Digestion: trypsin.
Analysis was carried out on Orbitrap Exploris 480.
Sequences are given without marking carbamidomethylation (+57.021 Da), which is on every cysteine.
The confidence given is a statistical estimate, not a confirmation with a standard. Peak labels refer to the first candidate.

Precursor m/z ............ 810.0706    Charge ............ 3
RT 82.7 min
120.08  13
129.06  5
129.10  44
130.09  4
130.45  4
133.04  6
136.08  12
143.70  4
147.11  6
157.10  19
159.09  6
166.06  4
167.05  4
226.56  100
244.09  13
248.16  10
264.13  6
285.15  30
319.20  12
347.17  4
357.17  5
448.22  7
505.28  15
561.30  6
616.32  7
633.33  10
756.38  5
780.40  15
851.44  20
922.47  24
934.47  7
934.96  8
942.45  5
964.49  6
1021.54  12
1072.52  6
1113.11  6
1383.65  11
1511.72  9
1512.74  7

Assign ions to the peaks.
120.08 imm F, 129.10 a2, 130.09 y1-NH3, 133.04 imm C(cam), 136.08 imm Y, 147.11 y1, 157.10 b2, 159.09 imm W, 244.09 int(NE), 248.16 y2, 285.15 b3, 319.20 y3, 347.17 int(AFQ), 357.17 int(LNE), 448.22 b4, 505.28 y4, 561.30 b5, 616.32 y5-NH3, 633.33 y5, 756.38 y13²⁺, 780.40 y6, 851.44 y7, 922.47 y8, 934.47 y16²⁺, 1021.54 y9, 1072.52 y18²⁺, 1383.65 y12, 1511.72 y13

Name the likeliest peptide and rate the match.
1) GVQYLNEIKDSCVAAFQWATK (secure)